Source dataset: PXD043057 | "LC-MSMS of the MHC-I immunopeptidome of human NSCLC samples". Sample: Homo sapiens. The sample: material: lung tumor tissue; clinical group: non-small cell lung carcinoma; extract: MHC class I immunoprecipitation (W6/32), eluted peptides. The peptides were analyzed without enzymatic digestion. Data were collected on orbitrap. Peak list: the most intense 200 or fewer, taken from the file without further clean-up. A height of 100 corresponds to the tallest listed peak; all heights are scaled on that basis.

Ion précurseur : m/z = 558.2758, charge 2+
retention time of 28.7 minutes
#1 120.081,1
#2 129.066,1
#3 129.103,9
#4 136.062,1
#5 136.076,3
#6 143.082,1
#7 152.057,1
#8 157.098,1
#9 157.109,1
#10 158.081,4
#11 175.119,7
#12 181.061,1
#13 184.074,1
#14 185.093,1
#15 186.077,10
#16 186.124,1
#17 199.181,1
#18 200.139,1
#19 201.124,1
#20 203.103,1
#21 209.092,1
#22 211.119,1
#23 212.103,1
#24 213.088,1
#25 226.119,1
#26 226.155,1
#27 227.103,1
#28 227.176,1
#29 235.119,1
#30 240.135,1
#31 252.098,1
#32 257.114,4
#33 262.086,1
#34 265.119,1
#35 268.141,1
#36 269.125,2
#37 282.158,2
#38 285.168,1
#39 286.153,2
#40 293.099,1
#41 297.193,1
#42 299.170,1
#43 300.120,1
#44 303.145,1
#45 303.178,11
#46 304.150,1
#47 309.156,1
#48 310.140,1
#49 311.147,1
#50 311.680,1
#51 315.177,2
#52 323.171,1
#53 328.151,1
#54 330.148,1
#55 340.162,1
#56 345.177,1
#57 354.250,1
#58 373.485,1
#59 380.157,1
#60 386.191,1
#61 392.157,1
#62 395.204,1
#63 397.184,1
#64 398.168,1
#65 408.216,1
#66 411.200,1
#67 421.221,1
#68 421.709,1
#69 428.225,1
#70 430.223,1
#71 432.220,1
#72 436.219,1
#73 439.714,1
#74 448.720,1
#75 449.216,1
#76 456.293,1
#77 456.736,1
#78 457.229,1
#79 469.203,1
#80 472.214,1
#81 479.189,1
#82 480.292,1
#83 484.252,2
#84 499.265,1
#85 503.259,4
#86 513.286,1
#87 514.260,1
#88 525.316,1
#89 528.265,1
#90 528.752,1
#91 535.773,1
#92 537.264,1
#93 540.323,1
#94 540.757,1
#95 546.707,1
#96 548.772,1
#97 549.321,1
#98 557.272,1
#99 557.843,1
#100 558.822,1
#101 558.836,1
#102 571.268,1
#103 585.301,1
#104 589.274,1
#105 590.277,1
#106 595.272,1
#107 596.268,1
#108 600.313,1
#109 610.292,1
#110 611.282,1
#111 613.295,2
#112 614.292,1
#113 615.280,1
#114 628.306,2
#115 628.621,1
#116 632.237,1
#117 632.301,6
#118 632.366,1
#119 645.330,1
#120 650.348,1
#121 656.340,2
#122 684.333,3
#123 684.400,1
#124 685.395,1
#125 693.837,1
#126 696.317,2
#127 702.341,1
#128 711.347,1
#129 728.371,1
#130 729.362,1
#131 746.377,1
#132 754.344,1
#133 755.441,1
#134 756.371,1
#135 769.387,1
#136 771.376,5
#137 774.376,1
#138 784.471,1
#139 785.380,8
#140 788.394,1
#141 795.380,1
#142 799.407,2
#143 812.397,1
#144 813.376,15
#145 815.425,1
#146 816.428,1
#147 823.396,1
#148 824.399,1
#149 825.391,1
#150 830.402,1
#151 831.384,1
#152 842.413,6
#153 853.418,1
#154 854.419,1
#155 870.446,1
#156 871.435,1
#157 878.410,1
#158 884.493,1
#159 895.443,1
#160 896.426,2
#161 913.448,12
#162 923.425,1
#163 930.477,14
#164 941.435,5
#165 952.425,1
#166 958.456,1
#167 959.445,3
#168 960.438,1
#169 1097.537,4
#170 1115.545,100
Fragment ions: 175.119 y1 +R, 432.220 y4 +AEG, 503.259 y5 +A, 632.301 y6 +E, 830.402 y8 +TP, 959.445 y9 +E, 286.153 b2 +RE, 484.252 b4 +TP, 613.295 b5 +E, 684.333 b6 +A, 941.435 b9 +AEG, 157.109 y1-H2O, 615.280 y6-NH3, 711.347 y7-H2O, 812.397 y8-H2O, 813.376 y8-NH3, 268.141 b2-H2O, 269.125 b2-NH3, 596.268 b5-NH3, 923.425 b9-H2O, 585.301 a5, 656.340 a6, 1115.545 p, 310.140 internal-ETP-H2O, 328.151 internal-ETP
Suggested sequence: RETPEAAEGR (fair, 75%); alternatively RETPEAEAGR (speculative, 25%)
Neutral mass: 1114.537 Da